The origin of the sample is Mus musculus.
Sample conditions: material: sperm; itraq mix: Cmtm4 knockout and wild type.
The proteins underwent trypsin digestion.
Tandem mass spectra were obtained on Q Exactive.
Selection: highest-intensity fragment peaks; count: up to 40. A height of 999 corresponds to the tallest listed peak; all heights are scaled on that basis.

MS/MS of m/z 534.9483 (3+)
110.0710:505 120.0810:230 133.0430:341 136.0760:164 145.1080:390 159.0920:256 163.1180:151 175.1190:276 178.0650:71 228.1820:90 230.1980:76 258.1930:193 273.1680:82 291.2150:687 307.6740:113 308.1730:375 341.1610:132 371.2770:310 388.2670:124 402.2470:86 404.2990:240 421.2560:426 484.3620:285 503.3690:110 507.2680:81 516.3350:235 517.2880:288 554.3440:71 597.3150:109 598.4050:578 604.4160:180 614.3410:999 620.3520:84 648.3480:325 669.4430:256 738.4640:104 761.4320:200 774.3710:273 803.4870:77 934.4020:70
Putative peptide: (+144.10)-ILLNAC(+57.02)C(+57.02)PGWVR
Estimated confidence: 99%
Not ruled out: none found
PTMs: an iTRAQ 4-plex tag on the N-terminus, carbamidomethylation on C6 and carbamidomethylation on C7 | Molecular formula: C68[13C]3H115N20[15N]O17S2 | Monoisotopic mass: 1601.8292 Da | Precursor error: -3.8 ppm | Intensity explained: 51% | Cleavages seen: 9 of 11 | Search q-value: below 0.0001
Assigned peaks:
| m/z | ion |
|---|---|
| 133.0430 | immonium C(cam) |
| 145.1080 | whole tag |
| 159.0920 | immonium W |
| 175.1190 | y(1) |
| 230.1980 | a(1) |
| 258.1930 | b(1) |
| 307.6740 | y(5)^2+ |
| 341.1610 | int(PGW) |
| 371.2770 | b(2) |
| 484.3620 | b(3) |
| 517.2880 | y(4) |
| 597.3150 | y(5)-NH3 |
| 598.4050 | b(4) |
| 614.3410 | y(5) |
| 669.4430 | b(5) |
| 774.3710 | y(6) |
| 934.4020 | y(7) |